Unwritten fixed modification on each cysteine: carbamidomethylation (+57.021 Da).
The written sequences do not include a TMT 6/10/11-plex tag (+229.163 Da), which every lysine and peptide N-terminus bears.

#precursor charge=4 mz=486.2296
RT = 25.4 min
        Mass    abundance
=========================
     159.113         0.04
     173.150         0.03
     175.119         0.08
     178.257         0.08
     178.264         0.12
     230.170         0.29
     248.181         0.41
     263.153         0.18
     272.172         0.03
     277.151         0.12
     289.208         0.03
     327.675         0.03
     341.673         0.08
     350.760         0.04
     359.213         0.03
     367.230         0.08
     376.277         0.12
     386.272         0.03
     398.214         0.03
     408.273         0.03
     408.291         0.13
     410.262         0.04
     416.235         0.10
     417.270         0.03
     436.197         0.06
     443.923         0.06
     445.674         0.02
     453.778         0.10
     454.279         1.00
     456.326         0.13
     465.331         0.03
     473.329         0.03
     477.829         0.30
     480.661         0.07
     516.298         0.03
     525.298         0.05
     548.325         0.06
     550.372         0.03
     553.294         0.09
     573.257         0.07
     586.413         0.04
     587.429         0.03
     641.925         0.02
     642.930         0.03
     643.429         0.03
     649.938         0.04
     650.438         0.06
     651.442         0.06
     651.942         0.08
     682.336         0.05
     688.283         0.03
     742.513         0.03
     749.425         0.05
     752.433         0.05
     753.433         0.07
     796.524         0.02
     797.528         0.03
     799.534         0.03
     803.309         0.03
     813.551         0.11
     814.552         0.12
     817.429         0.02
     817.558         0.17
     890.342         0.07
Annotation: 175.119 (y1), 230.170 (intact tag), 277.151 (b3^2), 341.673 (b4^2), 359.213 (b1), 398.214 (b5^2), 416.235 (b2), 436.197 (y3), 445.674 (y7^2), 525.298 (a3), 553.294 (b3), 573.257 (y4), 682.336 (b4), 688.283 (y5), 803.309 (y6), 890.342 (y7)
Peptide: EGHEIASVSDDHTCR 0.99
Modifications: only the fixed ones | Elemental formula: C75[13C]4H125N24[15N]O30S | Monoisotopic mass: 1940.8849 Da | Cleavages seen: 11 of 14 | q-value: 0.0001

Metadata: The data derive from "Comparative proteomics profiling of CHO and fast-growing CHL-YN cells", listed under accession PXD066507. The sample derives from Cricetulus griseus. Sample details: tmt channels: CHO-K1-IgG cells, CHL-YN-IgG cells, lung tissue (triplicates); fraction: 24. Protein digestion was performed with trypsin. Instrument: Orbitrap Fusion Lumos; fragmentation: HCD.